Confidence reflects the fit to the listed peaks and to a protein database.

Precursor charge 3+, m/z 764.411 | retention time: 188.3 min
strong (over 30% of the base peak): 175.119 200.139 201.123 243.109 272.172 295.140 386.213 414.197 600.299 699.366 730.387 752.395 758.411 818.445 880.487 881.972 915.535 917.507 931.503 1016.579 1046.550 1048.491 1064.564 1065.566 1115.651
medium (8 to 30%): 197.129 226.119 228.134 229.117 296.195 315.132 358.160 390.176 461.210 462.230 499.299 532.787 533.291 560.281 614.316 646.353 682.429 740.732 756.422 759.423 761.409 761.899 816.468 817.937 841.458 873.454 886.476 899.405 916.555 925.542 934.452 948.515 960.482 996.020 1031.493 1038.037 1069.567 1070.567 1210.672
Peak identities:
175.119 y(1)
200.139 b(2)
614.316 b(11)^2
740.732 y(19)^3
752.395 y(6)
758.411 p-18^3
761.409 y(13)^2
761.899 b(14)-17^2
817.937 y(14)^2
818.445 y(14)^2 isotope
873.454 y(15)-17^2
880.487 y(7)
881.972 y(15)^2
931.503 y(16)^2
996.020 y(17)^2
1038.037 y(18)-17^2
1046.550 y(18)^2
ID: AKTEVQIAEQEAIKFETLSR (confidence 99%)
Formula: C100H167N27O34
Share of listed intensity explained: 27%
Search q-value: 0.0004
Order taken from the database: A8-E11, A12-I13, F15-S19

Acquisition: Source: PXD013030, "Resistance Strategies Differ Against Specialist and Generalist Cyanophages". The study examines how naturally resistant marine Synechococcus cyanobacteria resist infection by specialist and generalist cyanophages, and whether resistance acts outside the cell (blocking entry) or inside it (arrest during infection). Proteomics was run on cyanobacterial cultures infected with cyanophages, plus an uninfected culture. Sample conditions: organism: Synechococcus; treatment: uninfected. Digestion was done with trypsin. Precursors were fragmented using HCD; instrument: Q Exactive.